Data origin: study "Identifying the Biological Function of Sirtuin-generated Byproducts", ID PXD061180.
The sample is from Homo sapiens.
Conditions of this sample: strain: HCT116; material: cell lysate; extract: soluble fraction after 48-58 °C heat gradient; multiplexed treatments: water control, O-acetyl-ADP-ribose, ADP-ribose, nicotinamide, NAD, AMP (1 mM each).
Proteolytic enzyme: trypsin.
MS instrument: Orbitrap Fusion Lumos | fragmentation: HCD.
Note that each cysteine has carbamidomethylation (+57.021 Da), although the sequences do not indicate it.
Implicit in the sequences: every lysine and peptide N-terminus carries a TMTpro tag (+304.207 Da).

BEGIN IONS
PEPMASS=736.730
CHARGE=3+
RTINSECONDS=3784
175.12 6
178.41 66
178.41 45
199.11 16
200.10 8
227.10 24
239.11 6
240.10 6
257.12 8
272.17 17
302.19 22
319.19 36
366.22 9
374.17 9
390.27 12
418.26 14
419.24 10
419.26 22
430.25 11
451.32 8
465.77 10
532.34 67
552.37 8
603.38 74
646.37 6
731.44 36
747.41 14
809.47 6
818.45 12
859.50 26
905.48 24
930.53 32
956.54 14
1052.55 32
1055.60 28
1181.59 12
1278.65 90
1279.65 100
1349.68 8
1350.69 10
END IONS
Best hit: NLAQQAPEFSATQVFPR, 0.99
Monoisotopic mass: 2207.1660 Da
Share of listed intensity explained: 69%
Bond coverage: 15 of 16
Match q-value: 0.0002
Protein: Tubulin-specific chaperone D (TBCD, Q9BTW9)
Protein positions: 589-605
Species: Homo sapiens
Termini: one end was not made by the enzyme
Fragment matches: 175.12: y1, 199.11: internal PE-CO, 200.10: internal AQ, 227.10: internal PE, 257.12: internal QQ, 272.17: y2, 374.17: internal PEF, 419.24: y3, 419.26: b1, 532.34: b2, 603.38: b3, 646.37: y5, 731.44: b4, 747.41: y6, 818.45: y7, 859.50: b5, 905.48: y8, 930.53: b6, 1052.55: y9, 1181.59: y10, 1278.65: y11, 1279.65: y11+i, 1349.68: y12, 1350.69: y12+i